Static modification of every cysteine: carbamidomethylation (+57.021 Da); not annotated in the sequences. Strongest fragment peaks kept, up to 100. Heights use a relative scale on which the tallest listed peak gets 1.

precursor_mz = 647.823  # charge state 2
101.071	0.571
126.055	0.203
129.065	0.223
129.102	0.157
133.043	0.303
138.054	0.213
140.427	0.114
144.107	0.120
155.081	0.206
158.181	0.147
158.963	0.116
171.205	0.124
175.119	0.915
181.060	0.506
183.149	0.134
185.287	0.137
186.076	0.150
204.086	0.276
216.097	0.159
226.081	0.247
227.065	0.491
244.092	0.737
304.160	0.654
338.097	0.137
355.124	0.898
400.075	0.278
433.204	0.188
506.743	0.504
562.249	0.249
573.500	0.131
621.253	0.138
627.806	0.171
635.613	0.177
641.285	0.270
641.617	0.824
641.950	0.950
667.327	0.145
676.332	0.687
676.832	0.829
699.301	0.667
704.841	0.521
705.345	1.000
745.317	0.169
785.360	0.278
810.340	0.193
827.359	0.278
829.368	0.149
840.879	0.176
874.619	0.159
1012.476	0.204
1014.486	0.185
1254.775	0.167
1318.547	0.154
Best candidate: PLEKQHEEER
Estimated probability: 99%
Close rivals: none in contention
Mods: none
Elemental formula: C54H87N17O20
Bond coverage: 6 of 9
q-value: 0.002
Source protein: Lipocalin/cytosolic fatty-acid binding domain-containing protein (LOC100050100, A0A3Q2GS71)
Species: Equus caballus
Observed mass: 1293.631 Da
Assignments:
imm(Q): 101.071
y1: 175.119
a2: 183.149
y2: 304.160
y3: 433.204
y4: 562.249
y5: 699.301
y6-NH3: 810.340
y6: 827.359

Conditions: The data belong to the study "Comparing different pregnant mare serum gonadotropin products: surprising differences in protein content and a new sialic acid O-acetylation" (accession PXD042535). organism=Equus caballus. Sample details: material: pregnant mare serum gonadotropin product; product: company D. Digestion protease: trypsin. The peptides were measured on Q Exactive.